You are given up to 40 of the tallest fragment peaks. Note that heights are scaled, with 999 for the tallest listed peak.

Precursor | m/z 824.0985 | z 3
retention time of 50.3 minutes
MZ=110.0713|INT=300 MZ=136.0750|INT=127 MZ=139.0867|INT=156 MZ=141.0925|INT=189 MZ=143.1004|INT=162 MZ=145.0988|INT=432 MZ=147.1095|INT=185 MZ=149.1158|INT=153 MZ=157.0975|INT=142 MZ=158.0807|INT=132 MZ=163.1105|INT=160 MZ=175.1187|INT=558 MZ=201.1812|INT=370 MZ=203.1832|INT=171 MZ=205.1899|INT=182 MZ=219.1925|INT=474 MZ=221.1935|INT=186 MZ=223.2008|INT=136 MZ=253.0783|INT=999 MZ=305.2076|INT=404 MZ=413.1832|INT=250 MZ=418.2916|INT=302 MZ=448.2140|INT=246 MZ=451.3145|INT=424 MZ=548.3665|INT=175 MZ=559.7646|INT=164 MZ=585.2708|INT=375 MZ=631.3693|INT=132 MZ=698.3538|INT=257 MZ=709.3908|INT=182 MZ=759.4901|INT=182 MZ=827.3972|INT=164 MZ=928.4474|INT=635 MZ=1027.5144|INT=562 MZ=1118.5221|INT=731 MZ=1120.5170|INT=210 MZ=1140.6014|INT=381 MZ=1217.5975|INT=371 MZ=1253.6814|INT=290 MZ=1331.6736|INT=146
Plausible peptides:
1) (itraq8)-PGATAEDDGVLLVTELHSADR, probability 99%
Mods: an iTRAQ 8-plex tag on the N-terminus
Elemental formula: C98[13C]7H172N29[15N]O38
Error: +3.3 ppm
Share of listed intensity explained: 44%
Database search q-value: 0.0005
Protein: Beta,beta-carotene 15,15'-monooxygenase (C7M84_012811, A0A3R7PJZ1)
Residues: 527-547
Measured neutral mass: 2469.274 Da
Order not fixed by the main ion series: P1-T4, A5-G9, S18-D20
Ion assignments: b9 1118.5221 | y8 928.4474 | y9 1027.5144 | y1 175.1187 | y10 1140.6014 | y5 585.2708 | b10 1217.5975 | imm. H 110.0713 | y11 1253.6814 | y6 698.3538 | y4 448.2140 | y7 827.3972 | internal GV 157.0975 | b4 631.3693

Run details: Species of origin: Penaeus vannamei. Conditions of this sample: material: hepatopancreas; treatment: white spot syndrome virus infection; time: 12 h post infection. Enzyme used for proteolysis: trypsin. Instrument for these spectra: Q Exactive HF.